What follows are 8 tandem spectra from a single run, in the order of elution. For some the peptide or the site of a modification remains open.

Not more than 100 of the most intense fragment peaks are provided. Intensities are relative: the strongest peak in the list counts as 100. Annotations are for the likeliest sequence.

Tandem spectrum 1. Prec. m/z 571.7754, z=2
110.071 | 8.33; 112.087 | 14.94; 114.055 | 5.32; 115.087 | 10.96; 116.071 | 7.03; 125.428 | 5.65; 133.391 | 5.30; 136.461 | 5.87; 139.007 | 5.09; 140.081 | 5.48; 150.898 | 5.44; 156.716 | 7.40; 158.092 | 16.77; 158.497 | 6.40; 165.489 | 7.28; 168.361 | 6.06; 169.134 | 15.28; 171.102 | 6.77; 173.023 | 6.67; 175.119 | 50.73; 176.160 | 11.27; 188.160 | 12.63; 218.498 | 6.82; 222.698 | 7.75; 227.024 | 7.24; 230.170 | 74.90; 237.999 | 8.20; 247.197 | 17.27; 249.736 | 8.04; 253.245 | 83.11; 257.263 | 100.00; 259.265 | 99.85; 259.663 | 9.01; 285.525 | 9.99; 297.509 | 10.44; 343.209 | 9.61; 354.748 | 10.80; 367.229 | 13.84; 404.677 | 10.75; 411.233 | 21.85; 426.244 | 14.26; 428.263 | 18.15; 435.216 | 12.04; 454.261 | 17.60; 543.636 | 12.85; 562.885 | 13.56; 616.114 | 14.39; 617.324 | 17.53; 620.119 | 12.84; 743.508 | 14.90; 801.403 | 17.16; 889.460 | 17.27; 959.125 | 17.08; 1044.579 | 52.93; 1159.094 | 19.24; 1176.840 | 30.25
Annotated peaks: no assignments
Best match: no confident match

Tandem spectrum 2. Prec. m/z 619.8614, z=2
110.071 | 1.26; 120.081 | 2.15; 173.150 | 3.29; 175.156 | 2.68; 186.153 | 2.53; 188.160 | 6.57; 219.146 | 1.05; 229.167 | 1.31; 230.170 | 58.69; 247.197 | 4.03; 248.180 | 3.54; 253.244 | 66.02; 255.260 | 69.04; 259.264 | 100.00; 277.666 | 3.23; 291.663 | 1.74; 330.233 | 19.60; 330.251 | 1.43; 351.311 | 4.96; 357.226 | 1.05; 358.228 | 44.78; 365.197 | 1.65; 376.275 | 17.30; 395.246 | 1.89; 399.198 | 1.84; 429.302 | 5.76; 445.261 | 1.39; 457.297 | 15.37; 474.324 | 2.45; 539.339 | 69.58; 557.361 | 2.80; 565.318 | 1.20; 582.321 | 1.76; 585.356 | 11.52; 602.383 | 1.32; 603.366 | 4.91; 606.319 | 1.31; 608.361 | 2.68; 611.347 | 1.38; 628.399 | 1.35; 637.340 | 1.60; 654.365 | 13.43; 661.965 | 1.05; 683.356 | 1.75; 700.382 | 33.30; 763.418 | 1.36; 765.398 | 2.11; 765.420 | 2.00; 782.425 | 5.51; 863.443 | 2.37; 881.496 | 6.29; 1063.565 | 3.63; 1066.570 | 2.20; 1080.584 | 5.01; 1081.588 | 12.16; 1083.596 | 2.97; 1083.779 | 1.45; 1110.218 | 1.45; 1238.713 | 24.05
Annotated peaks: no assignments
Best match: not identified

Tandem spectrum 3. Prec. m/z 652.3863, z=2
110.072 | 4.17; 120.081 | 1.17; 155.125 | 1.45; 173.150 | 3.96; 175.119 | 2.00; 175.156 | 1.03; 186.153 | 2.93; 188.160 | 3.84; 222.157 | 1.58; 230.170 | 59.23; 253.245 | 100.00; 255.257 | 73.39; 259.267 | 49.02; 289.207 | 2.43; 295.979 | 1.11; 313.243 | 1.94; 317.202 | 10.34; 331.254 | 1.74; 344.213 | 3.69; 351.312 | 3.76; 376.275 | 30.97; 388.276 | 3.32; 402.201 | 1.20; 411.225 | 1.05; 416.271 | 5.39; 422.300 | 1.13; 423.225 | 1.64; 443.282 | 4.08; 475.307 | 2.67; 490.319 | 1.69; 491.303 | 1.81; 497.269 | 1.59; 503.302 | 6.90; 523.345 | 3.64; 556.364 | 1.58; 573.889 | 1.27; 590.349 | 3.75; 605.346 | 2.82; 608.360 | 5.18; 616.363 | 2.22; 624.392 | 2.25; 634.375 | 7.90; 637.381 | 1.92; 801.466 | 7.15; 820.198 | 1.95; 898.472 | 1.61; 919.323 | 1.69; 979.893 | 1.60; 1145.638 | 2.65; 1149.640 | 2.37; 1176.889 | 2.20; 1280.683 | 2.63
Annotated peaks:
376.28 y1
491.30 y2
605.35 y3
801.47 y5
317.20 b1
416.27 b2
503.30 b3
289.21 a1
388.28 a2
475.31 a3
230.17 intact tag
Best match: [TMT6plex]-SVSPVNDK[TMT6plex], probability 75%; else something unlisted, probability 25%

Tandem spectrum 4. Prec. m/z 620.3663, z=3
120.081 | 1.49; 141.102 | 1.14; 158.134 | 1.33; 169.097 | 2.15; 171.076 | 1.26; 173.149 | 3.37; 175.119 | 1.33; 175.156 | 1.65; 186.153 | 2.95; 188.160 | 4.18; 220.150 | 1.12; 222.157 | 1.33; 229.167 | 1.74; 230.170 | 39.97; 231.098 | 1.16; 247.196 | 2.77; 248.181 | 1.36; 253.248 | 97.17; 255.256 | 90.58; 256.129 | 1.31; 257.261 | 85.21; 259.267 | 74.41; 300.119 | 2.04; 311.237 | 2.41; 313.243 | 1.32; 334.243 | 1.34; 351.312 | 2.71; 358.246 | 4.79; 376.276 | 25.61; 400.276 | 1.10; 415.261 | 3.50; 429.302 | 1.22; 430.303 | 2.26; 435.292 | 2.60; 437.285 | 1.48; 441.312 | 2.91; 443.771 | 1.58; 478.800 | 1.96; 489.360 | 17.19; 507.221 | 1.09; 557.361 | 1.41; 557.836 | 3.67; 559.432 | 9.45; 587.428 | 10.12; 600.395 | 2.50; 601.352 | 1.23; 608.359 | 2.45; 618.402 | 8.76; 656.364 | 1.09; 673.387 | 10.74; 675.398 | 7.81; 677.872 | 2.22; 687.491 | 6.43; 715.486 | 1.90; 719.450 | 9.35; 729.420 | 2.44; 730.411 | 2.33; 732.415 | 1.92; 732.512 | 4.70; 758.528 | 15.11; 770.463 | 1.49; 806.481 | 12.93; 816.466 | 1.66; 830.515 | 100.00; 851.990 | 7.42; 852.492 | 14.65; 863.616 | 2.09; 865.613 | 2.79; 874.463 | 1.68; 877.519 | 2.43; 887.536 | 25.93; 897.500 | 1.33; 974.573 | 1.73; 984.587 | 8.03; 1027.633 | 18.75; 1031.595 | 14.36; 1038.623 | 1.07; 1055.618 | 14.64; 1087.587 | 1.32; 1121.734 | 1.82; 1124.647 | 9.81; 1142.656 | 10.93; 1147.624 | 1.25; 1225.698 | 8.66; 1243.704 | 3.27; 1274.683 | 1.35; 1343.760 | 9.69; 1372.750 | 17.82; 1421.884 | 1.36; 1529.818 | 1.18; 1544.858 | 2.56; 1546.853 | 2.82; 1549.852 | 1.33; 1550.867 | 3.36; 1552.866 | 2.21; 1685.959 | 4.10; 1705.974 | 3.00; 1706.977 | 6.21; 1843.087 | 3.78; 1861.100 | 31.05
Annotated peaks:
376.28 y1
489.36 y2
1031.60 y7
673.39 y11(2+)
729.42 b5
1142.66 b9
1124.65 b9-18
230.17 intact tag
Best match: [TMT6plex]-QRGASVNSLNNLK[TMT6plex], probability 40%; else something unlisted, probability 60%

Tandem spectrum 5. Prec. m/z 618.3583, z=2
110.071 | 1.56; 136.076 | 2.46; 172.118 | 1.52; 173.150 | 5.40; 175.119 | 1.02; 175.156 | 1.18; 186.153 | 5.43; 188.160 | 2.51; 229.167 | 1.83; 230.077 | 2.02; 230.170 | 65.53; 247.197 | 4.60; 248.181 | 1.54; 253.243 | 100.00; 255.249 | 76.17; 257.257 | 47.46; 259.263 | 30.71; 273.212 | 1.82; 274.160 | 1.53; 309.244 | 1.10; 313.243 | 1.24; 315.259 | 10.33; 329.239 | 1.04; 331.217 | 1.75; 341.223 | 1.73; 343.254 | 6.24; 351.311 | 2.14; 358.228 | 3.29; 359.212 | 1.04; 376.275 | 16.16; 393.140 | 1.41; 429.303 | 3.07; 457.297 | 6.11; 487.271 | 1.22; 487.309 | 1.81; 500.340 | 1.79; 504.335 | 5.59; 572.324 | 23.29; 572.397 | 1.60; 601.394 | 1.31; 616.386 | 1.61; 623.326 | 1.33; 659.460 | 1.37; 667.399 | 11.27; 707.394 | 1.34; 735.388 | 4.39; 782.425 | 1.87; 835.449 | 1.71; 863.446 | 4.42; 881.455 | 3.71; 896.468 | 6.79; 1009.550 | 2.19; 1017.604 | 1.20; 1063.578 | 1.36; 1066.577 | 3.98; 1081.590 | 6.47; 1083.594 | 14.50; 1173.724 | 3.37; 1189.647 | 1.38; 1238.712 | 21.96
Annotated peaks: no assignments
Best match: unknown

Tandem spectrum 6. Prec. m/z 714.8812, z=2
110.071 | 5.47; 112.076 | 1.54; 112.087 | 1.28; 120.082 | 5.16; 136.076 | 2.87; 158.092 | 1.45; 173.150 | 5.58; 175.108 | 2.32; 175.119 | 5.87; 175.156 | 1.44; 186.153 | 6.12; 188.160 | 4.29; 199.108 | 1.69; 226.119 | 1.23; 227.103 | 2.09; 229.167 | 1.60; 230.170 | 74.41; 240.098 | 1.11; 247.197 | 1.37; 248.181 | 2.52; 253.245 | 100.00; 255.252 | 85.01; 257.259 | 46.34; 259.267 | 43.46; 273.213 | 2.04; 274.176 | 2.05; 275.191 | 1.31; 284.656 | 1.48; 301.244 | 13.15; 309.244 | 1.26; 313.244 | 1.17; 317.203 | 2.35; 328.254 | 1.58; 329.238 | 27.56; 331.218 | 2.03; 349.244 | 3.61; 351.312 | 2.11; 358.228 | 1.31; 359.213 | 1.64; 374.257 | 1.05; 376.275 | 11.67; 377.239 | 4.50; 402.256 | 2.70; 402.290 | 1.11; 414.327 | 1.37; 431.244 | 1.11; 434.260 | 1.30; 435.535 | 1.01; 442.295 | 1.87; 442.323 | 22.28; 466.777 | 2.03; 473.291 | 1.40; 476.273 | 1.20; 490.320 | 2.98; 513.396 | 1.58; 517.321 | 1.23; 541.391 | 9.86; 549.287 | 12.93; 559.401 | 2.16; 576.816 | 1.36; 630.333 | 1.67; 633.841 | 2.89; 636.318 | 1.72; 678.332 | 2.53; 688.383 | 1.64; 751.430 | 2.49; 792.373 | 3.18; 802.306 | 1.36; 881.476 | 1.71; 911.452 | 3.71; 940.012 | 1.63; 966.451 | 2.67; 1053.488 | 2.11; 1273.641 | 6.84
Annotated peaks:
376.28 y1
490.32 y2
751.43 y4
377.24 b1
434.26 b2
549.29 b3
678.33 b4
792.37 b5
1053.49 b7
473.29 y2-17
349.24 a1
120.08 imm(F)
230.17 intact tag
Best match: [TMT6plex]-FGDENFNK[TMT6plex], probability 90%
Mass error: +1.9 ppm; Order not shown by the fragments: none

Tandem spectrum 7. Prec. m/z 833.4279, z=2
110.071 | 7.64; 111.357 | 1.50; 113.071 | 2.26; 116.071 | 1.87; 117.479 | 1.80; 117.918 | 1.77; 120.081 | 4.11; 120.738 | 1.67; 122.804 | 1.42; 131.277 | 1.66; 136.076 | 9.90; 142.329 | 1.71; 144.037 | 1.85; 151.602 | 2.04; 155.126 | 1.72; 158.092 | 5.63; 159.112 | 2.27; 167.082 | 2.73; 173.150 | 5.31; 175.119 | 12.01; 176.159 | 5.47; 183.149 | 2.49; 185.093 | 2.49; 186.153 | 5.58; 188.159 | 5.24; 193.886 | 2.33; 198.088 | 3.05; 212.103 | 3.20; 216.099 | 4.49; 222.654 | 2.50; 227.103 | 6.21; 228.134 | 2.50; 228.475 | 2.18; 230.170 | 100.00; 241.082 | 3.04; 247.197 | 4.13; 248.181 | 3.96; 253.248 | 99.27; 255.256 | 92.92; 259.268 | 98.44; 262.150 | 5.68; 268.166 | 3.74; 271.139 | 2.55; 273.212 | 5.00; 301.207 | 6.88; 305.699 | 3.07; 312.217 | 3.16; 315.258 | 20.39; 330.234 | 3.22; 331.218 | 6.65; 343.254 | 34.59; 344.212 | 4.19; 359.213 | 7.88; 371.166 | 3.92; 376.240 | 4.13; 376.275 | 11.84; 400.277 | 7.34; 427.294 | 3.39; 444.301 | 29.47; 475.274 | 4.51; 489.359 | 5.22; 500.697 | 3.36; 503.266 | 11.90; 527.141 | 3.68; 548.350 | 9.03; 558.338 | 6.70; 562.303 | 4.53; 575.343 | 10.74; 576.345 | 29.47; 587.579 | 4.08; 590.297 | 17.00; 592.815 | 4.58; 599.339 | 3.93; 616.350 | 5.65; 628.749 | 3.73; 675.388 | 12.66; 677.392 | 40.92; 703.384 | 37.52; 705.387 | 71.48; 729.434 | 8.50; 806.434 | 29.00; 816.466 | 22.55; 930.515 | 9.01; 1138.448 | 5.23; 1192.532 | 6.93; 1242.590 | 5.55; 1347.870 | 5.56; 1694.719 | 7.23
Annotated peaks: no assignments
Best match: unidentified

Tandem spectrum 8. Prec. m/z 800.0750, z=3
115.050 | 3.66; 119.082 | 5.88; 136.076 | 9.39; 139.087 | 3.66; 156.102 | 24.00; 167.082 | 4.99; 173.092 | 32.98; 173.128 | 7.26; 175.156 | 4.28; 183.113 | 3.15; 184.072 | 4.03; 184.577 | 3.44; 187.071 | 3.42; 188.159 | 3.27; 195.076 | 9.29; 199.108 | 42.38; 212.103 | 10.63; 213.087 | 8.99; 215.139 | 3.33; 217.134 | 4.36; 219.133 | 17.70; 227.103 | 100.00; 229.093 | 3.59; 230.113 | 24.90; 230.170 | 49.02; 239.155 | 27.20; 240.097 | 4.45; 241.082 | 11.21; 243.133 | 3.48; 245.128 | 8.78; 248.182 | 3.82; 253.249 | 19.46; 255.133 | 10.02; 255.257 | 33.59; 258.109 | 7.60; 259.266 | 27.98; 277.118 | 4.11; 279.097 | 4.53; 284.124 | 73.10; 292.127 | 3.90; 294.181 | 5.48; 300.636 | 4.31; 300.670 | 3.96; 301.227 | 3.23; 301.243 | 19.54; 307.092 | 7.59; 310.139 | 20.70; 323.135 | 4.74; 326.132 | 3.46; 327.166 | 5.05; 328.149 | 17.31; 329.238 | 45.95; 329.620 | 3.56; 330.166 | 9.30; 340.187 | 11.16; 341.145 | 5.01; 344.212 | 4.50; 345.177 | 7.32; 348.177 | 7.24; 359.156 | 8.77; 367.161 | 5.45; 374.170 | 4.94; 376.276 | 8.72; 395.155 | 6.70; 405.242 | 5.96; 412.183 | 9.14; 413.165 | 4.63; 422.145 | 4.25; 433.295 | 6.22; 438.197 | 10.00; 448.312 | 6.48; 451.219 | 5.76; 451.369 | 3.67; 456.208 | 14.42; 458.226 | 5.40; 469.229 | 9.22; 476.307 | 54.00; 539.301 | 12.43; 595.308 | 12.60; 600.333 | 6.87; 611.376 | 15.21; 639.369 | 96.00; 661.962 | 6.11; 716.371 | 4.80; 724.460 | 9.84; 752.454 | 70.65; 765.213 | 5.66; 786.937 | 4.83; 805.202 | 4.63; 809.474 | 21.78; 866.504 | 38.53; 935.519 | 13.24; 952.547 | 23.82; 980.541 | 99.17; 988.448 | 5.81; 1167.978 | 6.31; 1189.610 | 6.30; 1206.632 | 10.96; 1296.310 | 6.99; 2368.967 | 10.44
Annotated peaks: no assignments
Best match: not identified

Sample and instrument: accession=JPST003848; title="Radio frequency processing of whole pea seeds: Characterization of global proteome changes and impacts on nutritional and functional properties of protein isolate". This sample is of Lathyrus oleraceus subsp. oleraceus origin. Experimental condition: material: seed protein isolate. For digestion, trypsin was used. Acquired on Q Exactive.